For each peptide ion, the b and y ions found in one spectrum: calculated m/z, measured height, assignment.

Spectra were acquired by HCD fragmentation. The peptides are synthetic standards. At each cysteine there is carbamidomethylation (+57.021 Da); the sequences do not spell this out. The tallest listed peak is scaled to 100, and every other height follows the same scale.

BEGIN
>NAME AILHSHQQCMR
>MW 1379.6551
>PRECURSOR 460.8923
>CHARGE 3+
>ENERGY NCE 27
Peak	M/Z	norm. int.	assignment
1	175.12	3	y1+
2	185.13	16	b2+
3	298.21	1	b3+
4	306.16	2	y2+
5	330.18	1	b6++
6	361.66	3	y5++
7	394.21	2	b7++
8	430.19	5	y6++
9	435.27	2	b4+
10	458.24	2	b8++
11	466.19	8	y3+
12	473.70	21	y7++
13	522.30	1	b5+
14	542.23	52	y8++
15	594.25	12	y4+
16	598.77	100	y9++
17	655.32	6	y10++
18	659.36	4	b6+
19	722.31	10	y5+
20	859.37	10	y6+
21	946.40	19	y7+
END

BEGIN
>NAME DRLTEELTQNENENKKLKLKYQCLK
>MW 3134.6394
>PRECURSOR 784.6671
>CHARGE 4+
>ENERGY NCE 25
Peak	M/Z	norm. int.	assignment
1	147.11	19	y1+
2	260.20	12	y2+
3	372.68	19	b6++
4	420.23	12	y3+
5	429.22	12	b7++
6	479.75	31	b8++
7	548.29	6	y4+
8	597.36	6	y9++
9	600.80	12	b10++
10	603.01	12	y14+++
11	615.31	25	b5+
12	646.03	6	y15+++
13	665.32	12	b11++
14	684.04	19	y16+++
15	686.02	6	b17+++
16	711.35	31	y5+
17	726.73	25	y17+++
18	728.71	31	b18+++
19	744.35	100	b6+
20	760.41	44	y18+++
21	766.41	44	b19+++
22	798.11	12	y19+++
23	809.11	25	b20+++
24	839.44	25	y6+
25	847.00	12	y13++
26	857.44	75	b7+
27	904.02	56	y14++
28	952.53	25	y7+
29	958.48	25	b8+
30	968.54	50	y15++
31	971.98	6	b16++
32	997.19	12	b24+++
33	1025.56	100	y16++
34	1080.62	12	y8+
35	1086.54	12	b9+
36	1089.59	38	y17++
37	1140.11	25	y18++
END

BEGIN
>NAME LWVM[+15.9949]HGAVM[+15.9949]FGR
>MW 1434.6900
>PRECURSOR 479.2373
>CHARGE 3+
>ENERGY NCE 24
Peak	M/Z	norm. int.	assignment
1	300.17	21	b2+
2	313.16	2	y5++
3	379.21	4	y3+
4	406.20	2	b7++
5	445.72	11	y8++
6	455.73	1	b8++
7	519.24	13	y9++
8	526.24	6	y4+
9	529.25	1	b9++
10	568.77	100	y10++
11	625.31	7	y5+
12	661.81	47	y11++
13	696.35	1	y6+
14	753.37	4	y7+
15	811.39	2	b7+
16	890.43	4	y8+
END

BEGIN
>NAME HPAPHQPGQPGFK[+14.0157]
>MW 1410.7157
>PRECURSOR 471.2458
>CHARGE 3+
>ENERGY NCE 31
Peak	M/Z	norm. int.	assignment
1	161.13	5	y1+
2	235.12	27	b2+
3	270.64	13	b5++
4	306.16	10	b3+
5	308.20	3	y2+
6	334.67	23	b6++
7	365.22	3	y3+
8	372.71	16	y7++
9	403.21	13	b4+
10	411.70	1	b8++
11	462.27	57	y4+
12	475.73	3	b9++
13	505.26	7	y9++
14	540.27	30	b5+
15	553.79	16	y10++
16	589.31	3	y11++
17	590.33	3	y5+
18	637.84	14	y12++
19	647.35	15	y6+
20	668.33	4	b6+
21	744.40	100	y7+
22	872.46	6	y8+
23	1106.57	1	y10+
END